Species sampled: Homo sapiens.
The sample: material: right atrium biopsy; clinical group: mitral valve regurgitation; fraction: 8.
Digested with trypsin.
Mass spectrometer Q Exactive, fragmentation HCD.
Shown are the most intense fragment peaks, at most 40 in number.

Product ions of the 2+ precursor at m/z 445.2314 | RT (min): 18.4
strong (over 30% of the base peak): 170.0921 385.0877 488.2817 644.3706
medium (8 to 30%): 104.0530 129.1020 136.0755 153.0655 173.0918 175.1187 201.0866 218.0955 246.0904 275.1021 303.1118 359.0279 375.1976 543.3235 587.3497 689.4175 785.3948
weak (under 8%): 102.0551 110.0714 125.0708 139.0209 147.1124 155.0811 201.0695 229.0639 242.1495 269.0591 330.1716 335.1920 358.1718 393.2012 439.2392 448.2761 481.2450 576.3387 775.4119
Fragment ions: 175.1187 is y1 +R, 375.1976 is y3 +AE, 488.2817 is y4 +I, 587.3497 is y5 +V, 644.3706 is y6 +G, 775.4119 is y7 +M, 246.0904 is b2 +NM, 303.1118 is b3 +G, 358.1718 is y3-NH3, 229.0639 is b2-NH3, 218.0955 is a2, 173.0918 is int(AE-CO), 201.0866 is int(AE), 102.0551 is E immonium, 104.0530 is M immonium
Leading candidate: NMGVIAER - 99%
Modifications: none; Monoisotopic mass: 888.4487 Da; Mass error: -0.5 ppm; Bonds covered: 6 of 7; Residues the ladder does not order: A6-E7